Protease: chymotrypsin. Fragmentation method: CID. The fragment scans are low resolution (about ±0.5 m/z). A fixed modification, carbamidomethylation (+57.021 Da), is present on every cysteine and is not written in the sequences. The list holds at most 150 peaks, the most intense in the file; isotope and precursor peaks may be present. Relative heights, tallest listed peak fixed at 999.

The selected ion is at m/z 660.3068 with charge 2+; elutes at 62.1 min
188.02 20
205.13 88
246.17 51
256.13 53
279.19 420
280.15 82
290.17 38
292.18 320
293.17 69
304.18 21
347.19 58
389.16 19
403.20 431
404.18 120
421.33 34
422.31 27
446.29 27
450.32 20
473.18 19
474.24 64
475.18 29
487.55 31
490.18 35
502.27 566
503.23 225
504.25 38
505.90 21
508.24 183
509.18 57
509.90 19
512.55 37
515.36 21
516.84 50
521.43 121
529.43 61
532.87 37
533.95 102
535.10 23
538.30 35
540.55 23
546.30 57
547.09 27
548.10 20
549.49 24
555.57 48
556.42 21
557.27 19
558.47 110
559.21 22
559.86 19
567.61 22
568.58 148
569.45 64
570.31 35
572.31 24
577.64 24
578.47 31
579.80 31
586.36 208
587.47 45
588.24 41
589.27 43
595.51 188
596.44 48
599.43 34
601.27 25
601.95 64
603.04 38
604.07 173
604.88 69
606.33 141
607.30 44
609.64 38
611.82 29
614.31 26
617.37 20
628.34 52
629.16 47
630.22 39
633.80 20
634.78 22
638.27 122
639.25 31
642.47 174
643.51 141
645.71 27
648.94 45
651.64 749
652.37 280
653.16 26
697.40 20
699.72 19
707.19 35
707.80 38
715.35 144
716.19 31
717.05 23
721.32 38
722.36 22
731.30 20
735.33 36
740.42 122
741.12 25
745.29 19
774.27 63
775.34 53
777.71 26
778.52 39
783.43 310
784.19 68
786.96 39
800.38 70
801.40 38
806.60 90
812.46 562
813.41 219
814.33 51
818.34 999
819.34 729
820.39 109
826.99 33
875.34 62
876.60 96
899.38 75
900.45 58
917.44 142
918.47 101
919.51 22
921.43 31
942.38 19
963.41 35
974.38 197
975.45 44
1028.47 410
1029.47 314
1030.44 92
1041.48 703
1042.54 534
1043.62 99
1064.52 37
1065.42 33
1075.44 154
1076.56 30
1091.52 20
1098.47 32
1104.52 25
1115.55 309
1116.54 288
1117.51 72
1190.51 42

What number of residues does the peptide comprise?
A total of 12 residues.

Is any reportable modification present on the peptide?
Yes, this peptide carries acetylation on the N-terminus and oxidation on M4.

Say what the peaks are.
205.13 y1+ +W, 292.18 y2+ +S, 508.24 y4+ +SE, 721.32 y6+ +GR, 818.34 y7+ +P, 917.44 y8+ +V, 1064.52 y9+ +M(ox), 568.58 y10++ +A, 604.07 y11++ +A, 256.13 b3+ +(ac)-AAA, 403.20 b4+ +M(ox), 502.27 b5+ +V, 812.46 b8+ +PGR, 1028.47 b10+ +SE, 1115.55 b11+ +S, 558.47 b11++, 490.18 y4-H2O+, 800.38 y7-H2O+, 638.27 b7-H2O+, 1098.47 b11-NH3+, 474.24 a5+, 651.64 p-H2O++, 404.18 b4+ 13C, 503.23 b5+ 13C, 509.18 y4+ 13C, 639.25 b7-H2O+ 13C, 722.36 y6+ 13C, 813.41 b8+ 13C, 918.47 y8+ 13C, 1029.47 b10+ 13C

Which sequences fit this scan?
(ac)-AAAM(ox)VPGRSESW
Match probability: 99%

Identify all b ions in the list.
b3, b4, b5, b8, b10 and b11.

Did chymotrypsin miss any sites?
There are none.